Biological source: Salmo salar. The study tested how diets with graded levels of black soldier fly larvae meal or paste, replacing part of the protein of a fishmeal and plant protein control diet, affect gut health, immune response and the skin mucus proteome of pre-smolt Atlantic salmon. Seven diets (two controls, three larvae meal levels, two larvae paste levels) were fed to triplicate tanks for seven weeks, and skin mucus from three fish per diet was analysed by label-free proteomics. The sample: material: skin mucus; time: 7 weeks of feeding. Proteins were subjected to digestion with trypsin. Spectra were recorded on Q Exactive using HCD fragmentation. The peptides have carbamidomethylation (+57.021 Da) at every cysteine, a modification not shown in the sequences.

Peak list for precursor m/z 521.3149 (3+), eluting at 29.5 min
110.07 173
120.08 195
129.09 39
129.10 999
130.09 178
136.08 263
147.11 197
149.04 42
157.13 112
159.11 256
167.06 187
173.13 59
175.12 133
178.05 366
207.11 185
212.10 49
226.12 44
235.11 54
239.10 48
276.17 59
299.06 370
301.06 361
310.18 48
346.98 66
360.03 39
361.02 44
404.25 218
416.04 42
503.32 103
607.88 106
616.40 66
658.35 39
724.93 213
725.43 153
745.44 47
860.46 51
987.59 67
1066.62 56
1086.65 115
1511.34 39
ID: ISFKVNKEIVSGLK (firm)
Modifications: none; Monoisotopic mass: 1560.9239 Da; Cleavages seen: 10 of 13
Peak annotations: 120.08 (Imm-F), 129.10 (y(1)-H2O), 130.09 (y(1)-NH3), 147.11 (y(1)), 159.11 (y(3)²⁺), 173.13 (a(2)), 404.25 (y(4)), 503.32 (y(5)), 607.88 (y(11)²⁺), 616.40 (y(6)), 724.93 (y(13)²⁺), 745.44 (y(7)), 987.59 (y(9)), 1086.65 (y(10))